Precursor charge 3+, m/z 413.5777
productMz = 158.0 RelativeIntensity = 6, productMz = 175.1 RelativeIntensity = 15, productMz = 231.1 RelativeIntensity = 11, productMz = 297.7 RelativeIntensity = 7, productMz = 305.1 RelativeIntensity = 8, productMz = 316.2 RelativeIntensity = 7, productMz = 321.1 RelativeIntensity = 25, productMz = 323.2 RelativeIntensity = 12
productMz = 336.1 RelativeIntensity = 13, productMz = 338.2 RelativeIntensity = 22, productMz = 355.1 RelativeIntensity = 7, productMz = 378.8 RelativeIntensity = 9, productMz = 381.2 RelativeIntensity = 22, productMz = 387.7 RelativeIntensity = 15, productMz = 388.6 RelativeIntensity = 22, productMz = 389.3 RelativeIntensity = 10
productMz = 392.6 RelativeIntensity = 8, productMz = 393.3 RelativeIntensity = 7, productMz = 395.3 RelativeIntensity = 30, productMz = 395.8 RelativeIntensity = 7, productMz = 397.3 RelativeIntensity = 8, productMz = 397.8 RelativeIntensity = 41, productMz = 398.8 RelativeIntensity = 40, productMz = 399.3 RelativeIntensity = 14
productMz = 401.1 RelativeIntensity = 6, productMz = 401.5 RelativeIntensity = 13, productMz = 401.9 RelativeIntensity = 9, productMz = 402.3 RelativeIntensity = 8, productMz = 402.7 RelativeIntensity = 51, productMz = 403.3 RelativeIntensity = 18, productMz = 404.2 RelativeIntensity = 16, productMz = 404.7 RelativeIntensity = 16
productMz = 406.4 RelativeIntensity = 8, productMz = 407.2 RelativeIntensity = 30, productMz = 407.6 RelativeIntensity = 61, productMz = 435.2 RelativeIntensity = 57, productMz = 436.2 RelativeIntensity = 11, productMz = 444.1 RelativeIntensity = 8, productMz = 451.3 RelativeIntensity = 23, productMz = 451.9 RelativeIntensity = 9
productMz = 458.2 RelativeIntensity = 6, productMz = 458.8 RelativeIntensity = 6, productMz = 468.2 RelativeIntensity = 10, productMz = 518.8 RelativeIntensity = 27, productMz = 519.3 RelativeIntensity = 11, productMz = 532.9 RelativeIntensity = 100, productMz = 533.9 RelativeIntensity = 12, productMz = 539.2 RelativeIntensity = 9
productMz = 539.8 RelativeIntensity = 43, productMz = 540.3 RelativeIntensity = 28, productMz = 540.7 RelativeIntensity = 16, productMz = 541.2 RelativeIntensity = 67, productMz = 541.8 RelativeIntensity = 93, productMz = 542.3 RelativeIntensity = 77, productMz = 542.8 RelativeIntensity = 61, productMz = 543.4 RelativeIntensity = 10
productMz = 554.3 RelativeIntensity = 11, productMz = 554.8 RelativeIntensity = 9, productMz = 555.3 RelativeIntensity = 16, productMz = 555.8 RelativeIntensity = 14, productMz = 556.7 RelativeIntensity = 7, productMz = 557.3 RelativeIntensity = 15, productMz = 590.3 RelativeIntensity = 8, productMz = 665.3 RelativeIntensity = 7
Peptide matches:
  [TMTpro]-RLTEPYR (0.98)
Molecular formula: C49[13C]7H92N14[15N]2O15
Matched intensity: 26%
Bonds covered: 4 of 6
Observed mass: 1237.711 Da
Order not shown by the fragments: R1-L2, T3-E4
Fragment ions:
158.0,y1-NH3
175.1,y1
338.2,y2
402.7,b4^2+
407.6,p-H2O^3+
435.2,y3
436.2,y3 iso1
451.3,b5^2+
532.9,b6^2+
665.3,y5

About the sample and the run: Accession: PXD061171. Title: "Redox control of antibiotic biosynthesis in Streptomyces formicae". Species: Streptomyces formicae. Recorded for this sample: material: whole-cell biomass; medium: SFM agar; time: 5 days growth. The peptides result from digestion with trypsin. Which instrument and fragmentation? Orbitrap Eclipse and CID. Fragment m/z values are accurate only to about 0.5.